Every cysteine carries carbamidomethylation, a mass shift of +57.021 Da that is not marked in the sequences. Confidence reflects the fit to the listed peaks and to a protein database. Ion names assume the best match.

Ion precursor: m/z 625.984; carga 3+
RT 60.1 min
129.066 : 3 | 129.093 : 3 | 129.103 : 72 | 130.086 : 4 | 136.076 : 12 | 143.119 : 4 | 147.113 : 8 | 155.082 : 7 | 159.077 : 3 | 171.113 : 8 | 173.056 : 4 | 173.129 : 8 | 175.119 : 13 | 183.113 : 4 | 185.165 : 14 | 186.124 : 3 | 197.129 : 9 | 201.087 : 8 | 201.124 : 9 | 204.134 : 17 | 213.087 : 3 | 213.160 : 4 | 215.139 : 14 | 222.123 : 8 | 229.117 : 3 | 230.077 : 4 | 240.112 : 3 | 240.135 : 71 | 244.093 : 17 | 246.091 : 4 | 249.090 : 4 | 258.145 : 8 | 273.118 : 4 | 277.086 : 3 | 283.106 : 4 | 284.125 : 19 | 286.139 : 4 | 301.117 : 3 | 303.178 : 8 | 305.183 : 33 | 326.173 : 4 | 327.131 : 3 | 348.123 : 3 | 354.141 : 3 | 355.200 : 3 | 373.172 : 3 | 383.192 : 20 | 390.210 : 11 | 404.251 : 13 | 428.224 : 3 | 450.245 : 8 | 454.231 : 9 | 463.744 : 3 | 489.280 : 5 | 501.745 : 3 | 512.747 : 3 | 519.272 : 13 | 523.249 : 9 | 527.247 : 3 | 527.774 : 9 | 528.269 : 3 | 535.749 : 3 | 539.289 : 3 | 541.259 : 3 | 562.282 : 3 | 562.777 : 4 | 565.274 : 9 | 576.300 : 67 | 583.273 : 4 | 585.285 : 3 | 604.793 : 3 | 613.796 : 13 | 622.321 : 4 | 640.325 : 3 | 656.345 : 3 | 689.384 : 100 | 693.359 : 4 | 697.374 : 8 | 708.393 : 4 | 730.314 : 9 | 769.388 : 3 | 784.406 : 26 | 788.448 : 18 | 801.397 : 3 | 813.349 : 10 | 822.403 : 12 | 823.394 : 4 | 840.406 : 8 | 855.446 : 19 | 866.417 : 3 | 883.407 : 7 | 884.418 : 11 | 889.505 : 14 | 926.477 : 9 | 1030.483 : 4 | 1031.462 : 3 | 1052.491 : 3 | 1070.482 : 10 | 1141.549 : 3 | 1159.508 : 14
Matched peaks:
| m/z | ion |
|---|---|
| 147.113 | y1 |
| 204.134 | y2 |
| 305.183 | y3 |
| 404.251 | y4 |
| 519.272 | y5 |
| 576.300 | y6 |
| 689.384 | y7 |
| 788.448 | y8 |
| 889.505 | y9 |
| 258.145 | b2 |
| 355.200 | b3 |
| 541.259 | b5 |
| 640.325 | b6 |
| 840.406 | b8 |
| 129.103 | y1-H2O |
| 130.086 | y1-NH3 |
| 186.124 | y2-H2O |
| 801.397 | y16-NH3²⁺ |
| 240.135 | b2-H2O |
| 523.249 | b5-H2O |
| 622.321 | b6-H2O |
| 693.359 | b7-H2O |
| 822.403 | b8-H2O |
| 823.394 | b8-NH3 |
| 1070.482 | b10-H2O |
| 535.749 | b10-H2O²⁺ |
| 585.285 | b11-H2O²⁺ |
| 143.119 | int VA-CO |
| 155.082 | int PG |
| 159.077 | int TG |
| 171.113 | int VA |
| 173.056 | int GD |
| 173.129 | int TV-CO |
| 183.113 | int TV-H2O |
| 185.165 | int VI-CO |
| 201.087 | int AE |
| 201.124 | int TV |
| 213.160 | int VI |
| 229.117 | int EV |
| 249.090 | int M(ox)T |
| 277.086 | int EM(ox) |
| 284.125 | int PGE |
| 286.139 | int GEV |
| 348.123 | int AEM(ox) |
| 373.172 | int GDVT |
| 383.192 | int PGEV |
| 454.231 | int PGEVA |
| 583.273 | int PGEVAE |
Hits:
1) EKPGEVAEM(ox)TVIGDVTGK - 0.99
Mods: oxidation on M9; Formula: C79H134N20O30S; Monoisotopic mass: 1874.9295 Da; Share of listed intensity explained: 66%; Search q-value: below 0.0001; Source protein: Ribose-phosphate pyrophosphokinase (prs, A1B8P5); Residues: 207-224; Species: Paracoccus denitrificans; Observed mass: 1874.930 Da

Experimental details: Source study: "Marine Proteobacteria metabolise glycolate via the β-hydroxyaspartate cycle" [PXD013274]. Sample from Paracoccus denitrificans PD1222. The sample: strain: PD1222; material: cells; time: mid-exponential phase; extract: SDS lysate, tryptic peptides (SP3). Enzymatic digestion was performed using trypsin. Run on Q Exactive.